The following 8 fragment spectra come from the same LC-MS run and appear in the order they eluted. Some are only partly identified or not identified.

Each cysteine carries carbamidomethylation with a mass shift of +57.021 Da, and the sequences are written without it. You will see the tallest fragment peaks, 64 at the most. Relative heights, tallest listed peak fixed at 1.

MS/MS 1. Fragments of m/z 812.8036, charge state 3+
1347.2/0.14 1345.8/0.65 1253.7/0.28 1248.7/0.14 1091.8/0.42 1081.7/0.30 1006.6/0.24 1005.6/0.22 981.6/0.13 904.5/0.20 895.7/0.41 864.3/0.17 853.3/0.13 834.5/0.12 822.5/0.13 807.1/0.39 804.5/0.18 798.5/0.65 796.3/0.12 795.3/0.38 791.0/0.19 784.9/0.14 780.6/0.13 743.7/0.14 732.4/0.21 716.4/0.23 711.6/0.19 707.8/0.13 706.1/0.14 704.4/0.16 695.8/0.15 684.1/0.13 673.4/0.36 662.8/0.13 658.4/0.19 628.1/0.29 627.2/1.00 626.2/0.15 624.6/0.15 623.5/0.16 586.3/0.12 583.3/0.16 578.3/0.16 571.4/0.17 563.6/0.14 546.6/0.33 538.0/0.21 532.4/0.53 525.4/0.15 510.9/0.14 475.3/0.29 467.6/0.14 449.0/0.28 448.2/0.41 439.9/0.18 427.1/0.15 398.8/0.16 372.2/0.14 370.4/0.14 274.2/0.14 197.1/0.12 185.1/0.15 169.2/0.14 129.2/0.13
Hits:
1. SRVGK(+43.01)KPVPVPSGVTATVTGQTVK [very weak]
2. SRVGKK(+43.01)PVPVPSGVTATVTGQTVK [very weak]
The site of the modification is ambiguous.
Fragment ions (first sequence):
ion	m/z
y4	475.3
y5	532.4
y7	732.4
y9	904.5
y10	1005.6
y13	1248.7
y14	1345.8
y14^2+	673.4
b5	571.4
b7^2+	398.8
b8	895.7
b8^2+	448.2
b10	1091.8
b10^2+	546.6
b14^2+	716.4
b17^2+	853.3
b20^2+	981.6
y1-H2O	129.2
precursor-H2O^3+	807.1

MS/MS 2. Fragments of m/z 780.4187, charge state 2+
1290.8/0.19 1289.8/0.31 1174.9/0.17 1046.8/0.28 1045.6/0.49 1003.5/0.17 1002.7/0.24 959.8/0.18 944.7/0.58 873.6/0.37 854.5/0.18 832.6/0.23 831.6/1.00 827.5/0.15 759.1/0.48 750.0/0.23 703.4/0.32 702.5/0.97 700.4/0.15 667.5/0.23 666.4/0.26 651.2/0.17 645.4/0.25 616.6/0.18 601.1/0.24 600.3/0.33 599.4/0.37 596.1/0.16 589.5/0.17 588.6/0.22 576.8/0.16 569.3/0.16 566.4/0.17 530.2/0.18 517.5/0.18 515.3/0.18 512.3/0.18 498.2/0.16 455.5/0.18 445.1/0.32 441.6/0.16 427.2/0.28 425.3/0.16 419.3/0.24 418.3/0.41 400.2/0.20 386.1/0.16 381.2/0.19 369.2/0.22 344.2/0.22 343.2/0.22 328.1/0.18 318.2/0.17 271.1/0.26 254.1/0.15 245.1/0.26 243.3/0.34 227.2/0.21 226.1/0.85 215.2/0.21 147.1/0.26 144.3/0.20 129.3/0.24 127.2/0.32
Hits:
1. K(+43.01)VDETLEGGAVGLTK [moderate]
2. (+43.01)-KVDETLEGGAVGLTK [very weak]
The site of the modification is ambiguous.
From protein: Small ribosomal subunit protein uS2 (rpsB, A9W4G3)
Fragment ions (first sequence):
ion	m/z
y1	147.1
y4	418.3
y7	645.4
y8	702.5
y9	831.6
y10	944.7
y11	1045.6
y13	1289.8
b2	271.1
b3	386.1
b4	515.3
y3-NH3	344.2
b2-NH3	254.1
b3-NH3	369.2
b4-NH3	498.2
b5-NH3	599.4
a2	243.3
y8 isotope	703.4
y9 isotope	832.6
y11 isotope	1046.8
y13 isotope	1290.8

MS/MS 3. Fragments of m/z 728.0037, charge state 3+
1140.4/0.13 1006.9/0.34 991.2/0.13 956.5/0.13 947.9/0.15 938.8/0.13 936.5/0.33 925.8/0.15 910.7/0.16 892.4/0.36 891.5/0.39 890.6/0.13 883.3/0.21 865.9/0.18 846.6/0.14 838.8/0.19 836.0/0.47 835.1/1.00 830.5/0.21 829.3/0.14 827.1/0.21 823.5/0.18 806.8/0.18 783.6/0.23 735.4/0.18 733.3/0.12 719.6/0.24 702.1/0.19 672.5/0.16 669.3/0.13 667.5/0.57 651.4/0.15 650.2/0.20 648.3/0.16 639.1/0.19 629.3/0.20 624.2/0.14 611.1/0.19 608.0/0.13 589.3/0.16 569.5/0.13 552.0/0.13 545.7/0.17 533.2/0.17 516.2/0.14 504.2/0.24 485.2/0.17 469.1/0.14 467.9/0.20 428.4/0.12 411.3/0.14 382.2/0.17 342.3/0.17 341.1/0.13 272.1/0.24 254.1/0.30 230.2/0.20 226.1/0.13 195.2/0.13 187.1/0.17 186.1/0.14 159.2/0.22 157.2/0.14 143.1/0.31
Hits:
1. GITQIGYDGHGFAFDN(+0.98)ESPR [moderate]
Fragment ions:
ion	m/z
y8	936.5
y10	1140.4
y12^2+	667.5
y14^2+	806.8
y15^2+	835.1
y16^2+	891.5
y18^2+	1006.9
b7	733.3
y3-H2O	341.1
b4-H2O	382.2
b8-H2O	830.5
a2	143.1
b3-H2O or y2-H2O	254.1
y2 or b3	272.1

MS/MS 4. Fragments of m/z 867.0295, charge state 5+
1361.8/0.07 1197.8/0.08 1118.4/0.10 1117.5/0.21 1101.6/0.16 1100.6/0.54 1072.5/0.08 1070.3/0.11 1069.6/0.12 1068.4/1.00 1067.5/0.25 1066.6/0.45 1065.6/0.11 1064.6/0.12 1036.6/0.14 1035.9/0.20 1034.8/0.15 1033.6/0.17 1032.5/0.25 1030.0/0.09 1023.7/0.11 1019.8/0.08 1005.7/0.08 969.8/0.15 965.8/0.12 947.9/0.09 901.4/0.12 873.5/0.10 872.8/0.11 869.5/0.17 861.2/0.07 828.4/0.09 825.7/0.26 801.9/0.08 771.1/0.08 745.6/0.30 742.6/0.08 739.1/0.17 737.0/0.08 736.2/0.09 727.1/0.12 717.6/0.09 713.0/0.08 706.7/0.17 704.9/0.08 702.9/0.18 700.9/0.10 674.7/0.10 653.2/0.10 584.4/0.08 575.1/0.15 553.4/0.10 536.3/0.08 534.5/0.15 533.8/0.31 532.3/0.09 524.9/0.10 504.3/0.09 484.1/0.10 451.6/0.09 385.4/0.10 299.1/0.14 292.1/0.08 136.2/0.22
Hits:
1. YYPGHVIAMPPPLSDGQLTYPKNDKGEPVVPETADQYSR selected as M+1 [strong]
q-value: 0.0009
From protein: Cytochrome c1 (Mchl_2767, B7KPM0)
Fragment ions:
ion	m/z
y4	553.4
y6	739.1
y9	1066.6
y9^2+	533.8
y12	1361.8
y21^2+	1197.8
y26^3+	965.8
b8	901.4
b9	1032.5
b19^2+	1019.8
y4-NH3	536.3
a2	299.1
y30^3+ or b20^2+	1100.6
b9 isotope	1033.6
y9 isotope	1067.5

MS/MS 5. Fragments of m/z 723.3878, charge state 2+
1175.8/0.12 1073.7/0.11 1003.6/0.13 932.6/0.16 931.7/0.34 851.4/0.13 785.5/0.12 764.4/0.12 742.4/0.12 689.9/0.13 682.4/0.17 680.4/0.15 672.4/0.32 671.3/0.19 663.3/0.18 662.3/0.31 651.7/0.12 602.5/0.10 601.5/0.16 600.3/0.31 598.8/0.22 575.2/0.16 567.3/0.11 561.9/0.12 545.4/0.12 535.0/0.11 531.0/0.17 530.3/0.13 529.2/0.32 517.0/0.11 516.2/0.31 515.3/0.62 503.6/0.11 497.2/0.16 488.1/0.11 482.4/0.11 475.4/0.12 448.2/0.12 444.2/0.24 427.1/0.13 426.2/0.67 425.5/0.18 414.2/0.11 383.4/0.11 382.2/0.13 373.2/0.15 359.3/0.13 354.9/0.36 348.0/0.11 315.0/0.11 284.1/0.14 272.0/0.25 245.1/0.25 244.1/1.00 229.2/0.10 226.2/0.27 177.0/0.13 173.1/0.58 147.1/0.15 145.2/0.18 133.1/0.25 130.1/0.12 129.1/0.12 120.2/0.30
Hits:
1. (+43.01)-EVTAAFLAAGIDPK [strong]
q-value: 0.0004
From protein: Tryptophan--tRNA ligase (trpS, Q8RP97)
Fragment ions:
ion	m/z
y1	147.1
y3	359.3
y5	529.2
y6	600.3
y7	671.3
y9	931.7
y11	1073.7
b1	173.1
b2	272.0
b3	373.2
b4	444.2
b5	515.3
b6	662.3
y1-H2O	129.1
y2-H2O	226.2
b3-H2O	354.9
b4-H2O	426.2
b5-H2O	497.2
a1	145.2
y2 or a2	244.1
imm F	120.2
b4-H2O isotope	427.1
y5 isotope	530.3
y6 isotope	601.5
y9 isotope	932.6

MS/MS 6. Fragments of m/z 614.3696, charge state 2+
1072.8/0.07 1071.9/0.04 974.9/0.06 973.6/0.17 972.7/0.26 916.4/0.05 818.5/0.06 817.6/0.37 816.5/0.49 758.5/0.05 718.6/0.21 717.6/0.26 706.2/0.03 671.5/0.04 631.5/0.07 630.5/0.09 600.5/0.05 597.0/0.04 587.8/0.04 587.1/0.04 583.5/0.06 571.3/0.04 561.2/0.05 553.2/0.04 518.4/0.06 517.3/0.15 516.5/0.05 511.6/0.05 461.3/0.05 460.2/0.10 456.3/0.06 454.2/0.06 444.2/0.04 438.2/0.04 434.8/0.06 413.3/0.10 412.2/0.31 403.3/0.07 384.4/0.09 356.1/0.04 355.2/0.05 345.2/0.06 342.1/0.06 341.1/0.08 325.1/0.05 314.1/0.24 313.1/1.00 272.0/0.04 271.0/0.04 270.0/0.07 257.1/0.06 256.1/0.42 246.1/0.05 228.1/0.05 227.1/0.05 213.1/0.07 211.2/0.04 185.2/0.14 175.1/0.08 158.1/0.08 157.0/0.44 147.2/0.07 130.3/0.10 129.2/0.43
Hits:
1. (+43.01)-LVGVVSIGDVVK [strong]
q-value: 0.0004
Fragment ions:
ion	m/z
y1	147.2
y2	246.1
y3	345.2
y4	460.2
y5	517.3
y6	630.5
y7	717.6
y8	816.5
y10	972.7
b1	157.0
b2	256.1
b3	313.1
b4	412.2
a1	129.2
a4	384.4
b4 isotope	413.3
y5 isotope	518.4
y10 isotope	973.6

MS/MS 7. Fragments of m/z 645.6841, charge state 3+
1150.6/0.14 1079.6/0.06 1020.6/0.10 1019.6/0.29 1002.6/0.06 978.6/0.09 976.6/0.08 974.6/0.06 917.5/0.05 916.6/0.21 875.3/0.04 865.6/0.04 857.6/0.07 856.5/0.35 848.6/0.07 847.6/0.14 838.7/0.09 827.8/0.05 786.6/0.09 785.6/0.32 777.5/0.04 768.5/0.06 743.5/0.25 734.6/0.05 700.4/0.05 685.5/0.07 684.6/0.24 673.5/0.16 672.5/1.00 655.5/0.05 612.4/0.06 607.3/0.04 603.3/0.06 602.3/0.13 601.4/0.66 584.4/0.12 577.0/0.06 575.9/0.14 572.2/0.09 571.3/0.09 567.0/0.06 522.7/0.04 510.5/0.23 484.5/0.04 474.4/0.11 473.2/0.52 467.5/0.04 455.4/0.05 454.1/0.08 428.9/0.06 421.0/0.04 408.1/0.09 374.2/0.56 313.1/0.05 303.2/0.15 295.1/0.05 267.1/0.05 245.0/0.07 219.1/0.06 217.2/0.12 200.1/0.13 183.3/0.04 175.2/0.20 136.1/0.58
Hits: unidentified

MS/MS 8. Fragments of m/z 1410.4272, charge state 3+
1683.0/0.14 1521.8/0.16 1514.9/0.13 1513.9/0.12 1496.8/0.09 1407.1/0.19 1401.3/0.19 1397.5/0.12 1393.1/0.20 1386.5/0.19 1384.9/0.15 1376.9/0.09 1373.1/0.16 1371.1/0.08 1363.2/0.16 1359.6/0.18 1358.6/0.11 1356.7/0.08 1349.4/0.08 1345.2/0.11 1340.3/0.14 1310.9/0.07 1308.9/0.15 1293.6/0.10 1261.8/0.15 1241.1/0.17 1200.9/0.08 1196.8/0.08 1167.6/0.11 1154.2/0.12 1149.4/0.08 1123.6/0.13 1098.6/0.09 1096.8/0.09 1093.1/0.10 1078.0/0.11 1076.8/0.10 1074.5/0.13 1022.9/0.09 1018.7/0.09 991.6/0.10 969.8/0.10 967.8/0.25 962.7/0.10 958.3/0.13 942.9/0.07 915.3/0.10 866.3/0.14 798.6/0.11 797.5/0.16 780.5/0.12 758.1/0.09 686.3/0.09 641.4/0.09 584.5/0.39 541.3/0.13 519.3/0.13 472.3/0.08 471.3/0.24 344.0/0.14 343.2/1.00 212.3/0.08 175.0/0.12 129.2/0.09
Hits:
1. VAAPVYSHLVYDVVPGEEQVIESPDILIVEGLNVLQPAR selected as M+1 [strong]
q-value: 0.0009
From protein: Pantothenate kinase (coaA, A0A1S1P4Z5)
Fragment ions:
ion	m/z
y3	343.2
y4	471.3
y5	584.5
y7	797.5
y10	1096.8
y12	1308.9
y25^2+	1358.6
y28^2+	1514.9
b10^2+	519.3
b11	1200.9
b14	1513.9
y7-NH3	780.5
y25-H2O^2+	1349.4
y38-H2O^3+	1371.1
b19-H2O^2+	1018.7
y4 isotope	472.3

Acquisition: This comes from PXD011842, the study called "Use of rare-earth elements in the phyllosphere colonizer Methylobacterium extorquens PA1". The sample comes from Methylorubrum extorquens PA1. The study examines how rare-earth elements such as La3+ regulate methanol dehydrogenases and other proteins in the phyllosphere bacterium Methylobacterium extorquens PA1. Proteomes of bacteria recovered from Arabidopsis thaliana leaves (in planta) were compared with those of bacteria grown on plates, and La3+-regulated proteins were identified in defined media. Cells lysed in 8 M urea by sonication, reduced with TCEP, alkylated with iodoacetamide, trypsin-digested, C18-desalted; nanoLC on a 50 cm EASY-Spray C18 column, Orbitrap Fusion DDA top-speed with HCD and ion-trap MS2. The digestion used trypsin. Mass spectrometer: Orbitrap Fusion. Fragmentation method: HCD. The fragment scans are low resolution (about ±0.5 m/z).